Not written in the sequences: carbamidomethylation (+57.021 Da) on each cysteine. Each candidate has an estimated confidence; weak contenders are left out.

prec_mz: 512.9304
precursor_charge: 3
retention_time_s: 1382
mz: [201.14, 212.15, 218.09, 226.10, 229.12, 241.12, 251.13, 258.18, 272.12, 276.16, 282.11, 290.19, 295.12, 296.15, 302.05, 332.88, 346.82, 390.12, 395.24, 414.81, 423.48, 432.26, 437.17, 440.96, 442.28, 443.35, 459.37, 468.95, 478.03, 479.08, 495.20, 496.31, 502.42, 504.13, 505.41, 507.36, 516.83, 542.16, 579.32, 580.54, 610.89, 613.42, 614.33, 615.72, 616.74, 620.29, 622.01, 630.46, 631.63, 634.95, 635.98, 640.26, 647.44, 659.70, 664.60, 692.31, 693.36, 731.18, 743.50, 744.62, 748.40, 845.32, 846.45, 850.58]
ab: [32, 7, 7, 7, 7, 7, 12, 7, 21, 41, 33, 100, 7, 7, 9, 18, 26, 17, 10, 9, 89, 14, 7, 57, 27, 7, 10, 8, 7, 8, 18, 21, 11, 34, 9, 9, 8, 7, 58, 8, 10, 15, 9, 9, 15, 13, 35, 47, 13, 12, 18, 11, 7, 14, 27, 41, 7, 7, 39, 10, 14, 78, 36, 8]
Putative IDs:
1) RN(+0.98)GLHLPQDTQEK: 0.95
Monoisotopic mass: 1535.7692 Da | Precursor error: +0.1 ppm | Explained intensity: 46% | Bond coverage: 8 of 12 | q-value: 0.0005 | Source protein: Thimet oligopeptidase (Thop1, Q8C1A5) | Protein positions: 151-163 | Precursor neutral mass: 1535.769 Da | Stretches of unproven order: R1-N2, G3-L4, T10-Q11, E12-K13
Peak assignments: 258.18 y2-H2O | 272.12 b2 | 276.16 y2 | 290.19 b5++ | 346.82 b6++ | 395.24 b7++ | 423.48 y7++ | 442.28 b4 | 443.35 b4 isotope | 459.37 b8++ | 516.83 b9++ | 579.32 b5 | 620.29 y5 | 692.31 b6 | 693.36 b6 isotope | 748.40 y6 | 845.32 y7 | 846.45 y7 isotope

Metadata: Derived from Mus musculus. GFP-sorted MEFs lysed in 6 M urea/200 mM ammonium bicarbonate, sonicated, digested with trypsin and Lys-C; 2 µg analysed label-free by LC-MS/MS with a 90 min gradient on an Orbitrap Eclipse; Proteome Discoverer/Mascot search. Recorded for this sample: material: oncogene-expressing (E1A, HRas G12V) mouse embryonic fibroblasts; genotype: Rnf144b knockdown (shRNA); medium: DMEM with 10% FBS. Digestion protease: trypsin. Spectra from Orbitrap Eclipse, fragmentation method HCD. MS2 resolution: low (0.5 m/z tolerance).